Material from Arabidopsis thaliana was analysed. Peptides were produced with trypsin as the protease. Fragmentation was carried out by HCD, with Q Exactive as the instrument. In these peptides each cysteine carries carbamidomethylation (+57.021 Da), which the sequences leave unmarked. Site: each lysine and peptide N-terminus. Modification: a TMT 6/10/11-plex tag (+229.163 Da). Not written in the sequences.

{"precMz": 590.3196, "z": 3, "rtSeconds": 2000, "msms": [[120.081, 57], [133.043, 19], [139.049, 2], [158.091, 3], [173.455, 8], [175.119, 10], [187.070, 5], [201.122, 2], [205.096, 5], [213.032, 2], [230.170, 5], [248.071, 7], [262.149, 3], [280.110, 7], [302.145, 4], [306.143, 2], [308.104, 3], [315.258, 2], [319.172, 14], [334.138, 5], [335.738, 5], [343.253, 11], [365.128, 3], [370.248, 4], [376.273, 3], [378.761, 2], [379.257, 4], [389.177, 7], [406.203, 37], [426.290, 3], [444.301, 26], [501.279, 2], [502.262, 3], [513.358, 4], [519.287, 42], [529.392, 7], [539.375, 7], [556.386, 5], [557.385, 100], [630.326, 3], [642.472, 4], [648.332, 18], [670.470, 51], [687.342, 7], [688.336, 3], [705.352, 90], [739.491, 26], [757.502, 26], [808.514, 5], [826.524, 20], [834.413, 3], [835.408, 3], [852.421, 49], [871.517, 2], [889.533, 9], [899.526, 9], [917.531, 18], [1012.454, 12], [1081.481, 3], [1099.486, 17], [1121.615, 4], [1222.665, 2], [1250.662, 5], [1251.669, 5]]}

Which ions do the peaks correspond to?
175.119 [y1], 262.149 [y2], 319.172 [y3], 406.203 [y4], 519.287 [y5], 648.332 [y6], 705.352 [y7], 852.421 [y8], 1012.454 [y9], 1099.486 [y10], 343.253 [b1], 444.301 [b2], 557.385 [b3], 670.470 [b4], 757.502 [b5], 917.531 [b6], 1121.615 [b8], 1250.662 [b9], 158.091 [y1-NH3], 302.145 [y3-NH3], 389.177 [y4-NH3], 501.279 [y5-H2O], 502.262 [y5-NH3], 630.326 [y6-H2O], 687.342 [y7-H2O], 834.413 [y8-H2O], 1081.481 [y10-H2O], 426.290 [b2-H2O], 539.375 [b3-H2O], 739.491 [b5-H2O], 899.526 [b6-H2O], 315.258 [a1], 529.392 [a3], 642.472 [a4], 889.533 [a6], 1222.665 [a9], 187.070 [int. GE], 201.122 [int. IS], 205.096 [int. FG], 248.071 [int. SC], 280.110 [int. CF-CO], 308.104 [int. CF], 334.138 [int. FGE], 365.128 [int. CFG], 120.081 [immonium F], 133.043 [immonium C(cam)], 230.170 [intact tag], 835.408 [y8-H2O iso1], 1251.669 [b9 iso1]

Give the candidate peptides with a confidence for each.
ITLISCFGEISGSR - near certain, 99%